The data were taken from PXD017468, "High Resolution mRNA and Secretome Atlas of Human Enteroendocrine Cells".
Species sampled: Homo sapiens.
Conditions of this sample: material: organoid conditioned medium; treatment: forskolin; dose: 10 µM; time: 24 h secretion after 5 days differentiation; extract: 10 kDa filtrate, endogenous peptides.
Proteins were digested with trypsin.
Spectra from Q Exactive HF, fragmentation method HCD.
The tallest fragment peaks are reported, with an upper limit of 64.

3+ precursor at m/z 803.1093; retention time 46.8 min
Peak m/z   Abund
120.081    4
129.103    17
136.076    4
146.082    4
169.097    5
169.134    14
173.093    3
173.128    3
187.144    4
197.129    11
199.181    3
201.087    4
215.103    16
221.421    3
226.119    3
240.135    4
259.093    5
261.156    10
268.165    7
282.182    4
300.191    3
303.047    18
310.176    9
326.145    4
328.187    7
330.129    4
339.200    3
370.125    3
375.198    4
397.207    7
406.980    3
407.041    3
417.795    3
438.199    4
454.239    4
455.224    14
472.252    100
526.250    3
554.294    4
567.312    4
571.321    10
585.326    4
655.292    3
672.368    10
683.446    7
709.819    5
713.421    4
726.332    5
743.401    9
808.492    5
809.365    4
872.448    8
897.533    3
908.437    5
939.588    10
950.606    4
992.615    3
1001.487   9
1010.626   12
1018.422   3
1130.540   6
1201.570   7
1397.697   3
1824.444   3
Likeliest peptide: [Acetyl]-ATLKEKLIAPVAEEEATVPNNK (0.99)
Modifications: acetylation on the N-terminus
Elemental formula: C106H179N27O36
Theoretical neutral mass: 2406.3006 Da
Bond coverage: 16 of 21
Protein match: L-lactate dehydrogenase B chain (LDHB, P07195)
Protein positions: 2-23
Measured neutral mass: 2406.306 Da
Stretches of unproven order: A1-T2, K4-E5, P10-V11, N21-K22
Fragment annotation: [(472.252, "y4"), (129.103, "y1-H2O"), (215.103, "b2"), (169.134, "int PV-CO"), (455.224, "y4-NH3"), (1010.626, "b9"), (197.129, "int PV"), (571.321, "y5"), (939.588, "b8"), (261.156, "y2"), (672.368, "y6"), (743.401, "y7"), (1001.487, "y9"), (310.176, "b3-H2O"), (872.448, "y8"), (1201.570, "y11"), (397.207, "int PVAE"), (328.187, "b3"), (268.165, "int APV"), (1130.540, "y10"), (169.097, "int AP"), (808.492, "b7-H2O"), (259.093, "int EE"), (585.326, "b5"), (330.129, "int AEE"), (282.182, "int IAP"), (567.312, "b5-H2O"), (201.087, "int AE"), (554.294, "y5-NH3"), (326.145, "int PNN"), (375.198, "y3"), (454.239, "y4-H2O"), (713.421, "b6"), (526.250, "int PVAEE"), (300.191, "a3"), (1397.697, "y13"), (992.615, "b9-H2O"), (655.292, "int PVAEEE"), (339.200, "int APVA"), (173.093, "int AT")]